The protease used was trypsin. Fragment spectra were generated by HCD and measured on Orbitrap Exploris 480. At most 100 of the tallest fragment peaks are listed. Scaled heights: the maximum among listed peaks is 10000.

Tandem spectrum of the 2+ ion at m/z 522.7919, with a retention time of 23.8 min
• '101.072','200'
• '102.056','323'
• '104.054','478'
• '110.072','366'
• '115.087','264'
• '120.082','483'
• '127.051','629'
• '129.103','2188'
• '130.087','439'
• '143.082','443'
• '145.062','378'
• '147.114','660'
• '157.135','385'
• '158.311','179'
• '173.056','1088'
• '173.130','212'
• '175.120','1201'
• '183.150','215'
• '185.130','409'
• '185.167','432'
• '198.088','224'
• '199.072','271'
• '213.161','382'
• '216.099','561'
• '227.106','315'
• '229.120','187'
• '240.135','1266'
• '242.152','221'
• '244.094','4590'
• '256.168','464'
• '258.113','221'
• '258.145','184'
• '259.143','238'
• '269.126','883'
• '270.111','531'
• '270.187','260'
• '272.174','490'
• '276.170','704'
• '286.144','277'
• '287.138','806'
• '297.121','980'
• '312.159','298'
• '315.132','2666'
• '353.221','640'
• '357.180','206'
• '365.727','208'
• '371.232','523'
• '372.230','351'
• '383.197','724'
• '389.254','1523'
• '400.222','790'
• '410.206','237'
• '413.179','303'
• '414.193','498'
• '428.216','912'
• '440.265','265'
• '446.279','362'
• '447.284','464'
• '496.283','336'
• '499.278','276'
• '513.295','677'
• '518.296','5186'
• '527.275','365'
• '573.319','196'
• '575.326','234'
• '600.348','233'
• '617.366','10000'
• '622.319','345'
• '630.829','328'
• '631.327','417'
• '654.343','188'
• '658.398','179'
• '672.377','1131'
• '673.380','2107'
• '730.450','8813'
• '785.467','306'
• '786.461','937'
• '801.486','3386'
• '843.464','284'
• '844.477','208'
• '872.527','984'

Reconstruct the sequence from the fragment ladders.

The precursor at m/z 522.7919, charge 2+, has a neutral mass of 1043.569 Da.

Series: y; read from: C-terminus; start: water plus a proton (19.018):
y1 175.120: +156.102 = R
y2 276.170: +101.050 = T
y3 389.254: +113.084 = L/I
y4 518.296: +129.042 = E
y5 617.366: +99.070 = V
y6 730.450: +113.084 = L/I
y7 801.486: +71.036 = A
y8 872.527: +71.041 = A
From the end of the y ladder to the whole peptide (MH+): 172.05 = possibly D + G (order not shown)

The b ladder begins at 1.007 (a proton) and is read from the N-terminus:
b2 173.056: +172.049 = possibly D + G (order not shown)
b3 244.094: +71.038 = A
b4 315.132: +71.038 = A
b5 428.216: +113.084 = L/I

Partial sequence: <172.049>AALVELTR. Read L as L or I.

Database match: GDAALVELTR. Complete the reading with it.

GD accounts for the 172.049 gap (calc. 172.048).
Calculated mass 1043.561 Da; observed 1043.569 Da.

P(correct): 0.99
Interpreted peaks: 102.056 (imm. E) | 115.087 (int. AA-28) | 143.082 (int. AA) | 145.062 (a_2) | 157.135 (int. AL-28) | 173.056 (b_2) | 175.120 (y_1) | 185.130 (int. AL) | 185.167 (int. LV-28) | 213.161 (int. LV) | 216.099 (a_3) | 229.120 (int. VE) | 244.094 (b_3) | 256.168 (int. AAL) | 259.143 (y_2-17) | 276.170 (y_2) | 287.138 (a_4) | 297.121 (b_4-18) | 315.132 (b_4) | 365.727 (y_6^2) | 372.230 (y_3-17) | 389.254 (y_3) | 400.222 (a_5) | 410.206 (b_5-18) | 428.216 (b_5) | 518.296 (y_4) | 617.366 (y_5) | 730.450 (y_6) | 801.486 (y_7) | 872.527 (y_8)
Probably mixed in: EKLPEWLK, 2+, precursor 521.80. Ions: 147.114 (y_1) | 258.145 (b_2) | 371.232 (b_3) | 446.279 (y_3) | 575.326 (y_4) | 672.377 (y_5)